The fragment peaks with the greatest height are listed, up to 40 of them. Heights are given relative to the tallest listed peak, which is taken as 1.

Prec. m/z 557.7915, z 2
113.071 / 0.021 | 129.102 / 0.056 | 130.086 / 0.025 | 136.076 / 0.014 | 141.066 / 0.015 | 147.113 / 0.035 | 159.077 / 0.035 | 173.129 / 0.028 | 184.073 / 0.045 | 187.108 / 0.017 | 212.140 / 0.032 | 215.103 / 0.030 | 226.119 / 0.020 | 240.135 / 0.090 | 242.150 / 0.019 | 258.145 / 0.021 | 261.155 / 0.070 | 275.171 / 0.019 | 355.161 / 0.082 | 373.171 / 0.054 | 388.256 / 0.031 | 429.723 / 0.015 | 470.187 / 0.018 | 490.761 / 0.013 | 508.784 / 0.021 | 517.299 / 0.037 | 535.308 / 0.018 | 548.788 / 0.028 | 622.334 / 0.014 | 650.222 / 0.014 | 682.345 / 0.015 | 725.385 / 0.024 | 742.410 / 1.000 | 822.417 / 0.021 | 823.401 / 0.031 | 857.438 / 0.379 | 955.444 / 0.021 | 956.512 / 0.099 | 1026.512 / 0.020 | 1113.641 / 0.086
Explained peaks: y_1 at 147.113, y_2 at 275.171, y_3 at 388.256, y_4 at 517.299, y_6 at 742.410, y_7 at 857.438, y_8 at 956.512, b_2 at 159.077, b_3 at 258.145, b_4 at 373.171, y_1-H2O at 129.102, y_1-NH3 at 130.086, y_6-NH3 at 725.385, b_2-H2O at 141.066, b_3-H2O at 240.135, b_4-H2O at 355.161, prec-H2O++ at 548.788, internal-VD-CO at 187.108, internal-VD at 215.103, internal-PQ at 226.119, internal-LQ at 242.150, internal-DPQE at 470.187
Proposed peptide: GTVDPQELQK
Certainty: high, 99%
Modified residues: none
Monoisotopic mass: 1113.5666 Da
Bond coverage: 7 of 9
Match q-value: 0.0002
Protein's organism: Homo sapiens
Residues the ladder does not order: G1-T2, P5-Q6

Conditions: The origin of the sample is Homo sapiens. Experimental condition: material: primary tumor tissue (colon); clinical group: gastrointestinal stromal tumor; extract: HLA class I peptides (W6/32 immunoprecipitation). Enzyme field: none; sample not digested. Spectra were acquired on Orbitrap Ascend.